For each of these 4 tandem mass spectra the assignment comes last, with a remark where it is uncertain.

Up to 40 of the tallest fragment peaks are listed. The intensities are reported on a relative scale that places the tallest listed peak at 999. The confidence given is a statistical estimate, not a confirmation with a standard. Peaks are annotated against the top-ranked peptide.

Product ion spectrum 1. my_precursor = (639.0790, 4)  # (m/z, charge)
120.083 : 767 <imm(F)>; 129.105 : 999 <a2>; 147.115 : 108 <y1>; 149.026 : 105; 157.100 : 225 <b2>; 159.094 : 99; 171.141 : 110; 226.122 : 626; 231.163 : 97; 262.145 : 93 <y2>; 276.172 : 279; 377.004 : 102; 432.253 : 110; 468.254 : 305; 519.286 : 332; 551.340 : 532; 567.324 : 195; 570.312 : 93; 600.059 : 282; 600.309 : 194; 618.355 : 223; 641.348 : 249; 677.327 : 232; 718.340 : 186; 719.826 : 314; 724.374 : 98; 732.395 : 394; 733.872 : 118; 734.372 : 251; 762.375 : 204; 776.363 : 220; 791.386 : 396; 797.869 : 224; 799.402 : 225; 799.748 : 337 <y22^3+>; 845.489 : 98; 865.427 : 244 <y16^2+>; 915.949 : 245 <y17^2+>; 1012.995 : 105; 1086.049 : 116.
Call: GVPQIEVTFDIDAN(deam)GIVHVSAKDK
Certainty: 0.35
Runners-up: GVPQIEVTFDIDANGIVHVSAKDK selected as M+1 (confidence 0.20); GVPQ(deam)IEVTFDIDANGIVHVSAKDK (confidence 0.05)

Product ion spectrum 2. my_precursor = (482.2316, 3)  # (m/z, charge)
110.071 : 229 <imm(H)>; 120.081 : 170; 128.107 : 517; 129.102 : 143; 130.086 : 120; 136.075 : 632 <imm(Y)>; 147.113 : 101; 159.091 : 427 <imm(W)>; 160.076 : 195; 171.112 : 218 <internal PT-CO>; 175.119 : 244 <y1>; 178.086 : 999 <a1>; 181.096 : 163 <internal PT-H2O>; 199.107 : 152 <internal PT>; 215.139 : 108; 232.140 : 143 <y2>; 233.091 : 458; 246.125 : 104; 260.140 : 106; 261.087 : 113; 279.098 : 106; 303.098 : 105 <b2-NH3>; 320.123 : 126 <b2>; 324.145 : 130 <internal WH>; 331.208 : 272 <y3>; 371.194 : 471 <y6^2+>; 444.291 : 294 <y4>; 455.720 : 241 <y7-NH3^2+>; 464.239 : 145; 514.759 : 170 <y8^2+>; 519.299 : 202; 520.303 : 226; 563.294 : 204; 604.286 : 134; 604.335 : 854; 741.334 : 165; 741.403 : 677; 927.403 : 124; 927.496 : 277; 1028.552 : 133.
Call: (ac)-YNPTWHC(cam)IVGR
Certainty: 0.99
Mods: acetylation on the N-terminus and carbamidomethylation on C7; Share of listed intensity explained: 48%

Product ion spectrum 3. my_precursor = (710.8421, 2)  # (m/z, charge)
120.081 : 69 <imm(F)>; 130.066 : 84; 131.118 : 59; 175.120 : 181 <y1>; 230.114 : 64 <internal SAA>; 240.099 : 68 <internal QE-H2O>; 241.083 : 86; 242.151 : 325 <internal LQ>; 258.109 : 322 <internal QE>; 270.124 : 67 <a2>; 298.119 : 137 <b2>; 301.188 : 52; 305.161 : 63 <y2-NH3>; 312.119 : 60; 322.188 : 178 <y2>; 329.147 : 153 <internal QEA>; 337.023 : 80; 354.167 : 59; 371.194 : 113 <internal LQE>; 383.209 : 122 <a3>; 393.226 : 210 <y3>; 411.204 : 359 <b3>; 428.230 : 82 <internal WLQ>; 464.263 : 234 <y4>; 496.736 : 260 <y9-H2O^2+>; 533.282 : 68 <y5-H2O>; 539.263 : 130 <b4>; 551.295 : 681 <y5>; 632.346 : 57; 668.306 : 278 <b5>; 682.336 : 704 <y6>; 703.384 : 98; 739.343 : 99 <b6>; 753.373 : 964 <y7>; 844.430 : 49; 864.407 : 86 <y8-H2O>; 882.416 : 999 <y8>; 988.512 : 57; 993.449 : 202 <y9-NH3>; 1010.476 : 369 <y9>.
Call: (pyro)-QWLQEAMSAAFR
Certainty: 0.99
Mods: cyclisation to pyroglutamate on the N-terminus; Share of listed intensity explained: 91%; Organism: Homo sapiens

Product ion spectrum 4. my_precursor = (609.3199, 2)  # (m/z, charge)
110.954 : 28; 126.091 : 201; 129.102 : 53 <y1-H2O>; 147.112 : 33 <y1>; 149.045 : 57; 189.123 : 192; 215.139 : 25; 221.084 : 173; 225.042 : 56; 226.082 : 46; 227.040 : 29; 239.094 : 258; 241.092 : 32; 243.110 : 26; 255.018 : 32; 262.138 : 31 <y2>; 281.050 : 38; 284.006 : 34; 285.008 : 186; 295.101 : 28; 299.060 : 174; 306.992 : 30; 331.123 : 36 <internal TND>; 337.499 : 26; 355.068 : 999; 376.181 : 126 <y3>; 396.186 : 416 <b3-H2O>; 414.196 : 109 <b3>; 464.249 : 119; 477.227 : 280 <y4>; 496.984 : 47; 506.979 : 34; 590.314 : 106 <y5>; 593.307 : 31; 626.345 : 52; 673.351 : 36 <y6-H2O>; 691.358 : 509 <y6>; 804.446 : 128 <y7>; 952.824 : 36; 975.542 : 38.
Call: (ac)-ENKITITNDK
Certainty: 0.65
Runners-up: ENK(ac)ITITNDK (confidence 0.35)
Positional isomers that this scan does not fully resolve.

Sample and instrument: This sample is of Homo sapiens origin. Digestion was done with trypsin. Fragmented by HCD.